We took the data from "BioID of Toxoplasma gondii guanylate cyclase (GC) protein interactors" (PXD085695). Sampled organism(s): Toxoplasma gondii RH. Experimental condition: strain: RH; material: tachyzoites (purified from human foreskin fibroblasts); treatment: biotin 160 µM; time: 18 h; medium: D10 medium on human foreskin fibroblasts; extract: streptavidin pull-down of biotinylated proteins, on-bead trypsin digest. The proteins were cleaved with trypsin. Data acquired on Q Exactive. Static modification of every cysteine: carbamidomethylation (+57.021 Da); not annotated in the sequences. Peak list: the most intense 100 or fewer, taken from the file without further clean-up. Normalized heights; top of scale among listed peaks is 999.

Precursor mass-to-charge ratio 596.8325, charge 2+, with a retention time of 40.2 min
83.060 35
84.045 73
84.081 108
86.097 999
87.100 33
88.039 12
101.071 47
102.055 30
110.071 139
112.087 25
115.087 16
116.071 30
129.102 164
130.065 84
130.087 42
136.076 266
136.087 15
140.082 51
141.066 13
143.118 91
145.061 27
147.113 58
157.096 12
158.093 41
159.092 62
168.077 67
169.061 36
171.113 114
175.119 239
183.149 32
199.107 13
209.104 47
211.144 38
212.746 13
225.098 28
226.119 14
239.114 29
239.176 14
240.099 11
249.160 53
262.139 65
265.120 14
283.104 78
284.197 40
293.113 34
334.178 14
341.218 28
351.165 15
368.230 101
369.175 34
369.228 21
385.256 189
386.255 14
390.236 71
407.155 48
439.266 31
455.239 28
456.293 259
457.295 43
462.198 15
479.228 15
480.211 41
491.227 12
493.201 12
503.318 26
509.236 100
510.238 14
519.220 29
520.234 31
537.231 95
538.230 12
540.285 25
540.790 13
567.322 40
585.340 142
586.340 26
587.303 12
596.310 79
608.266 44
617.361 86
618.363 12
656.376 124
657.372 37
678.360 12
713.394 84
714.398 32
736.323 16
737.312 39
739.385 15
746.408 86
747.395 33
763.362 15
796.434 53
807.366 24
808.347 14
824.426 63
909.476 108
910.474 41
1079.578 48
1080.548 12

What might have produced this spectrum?
- IGLYENLKDK, probability 0.99

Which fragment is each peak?
immonium E-H2O at 84.045, immonium K-NH3 at 84.081, immonium L/I at 86.097, immonium L/I isotope at 87.100, immonium D at 88.039, immonium E at 102.055, y1-H2O+ at 129.102, y1-NH3+ at 130.087, immonium Y at 136.076, a2+ at 143.118, y1+ at 147.113, b2+ at 171.113, y2+ at 262.139, b3+ at 284.197, internal GLY at 334.178, y3+ at 390.236, internal YEN at 407.155, y7++ at 455.239, y4+ at 503.318, y9++ at 540.285, y9++ isotope at 540.790, y5+ at 617.361, y5+ isotope at 618.363, y6+ at 746.408, y7+ at 909.476, y7+ isotope at 910.474, y9+ at 1079.578

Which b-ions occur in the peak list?
b2 and b3.

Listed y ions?
y1, y2, y3, y4, y5, y6, y7 and y9.

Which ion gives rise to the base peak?
The peak at m/z 86.097 is the ion immonium L/I, which here means the immonium ion of leucine or isoleucine.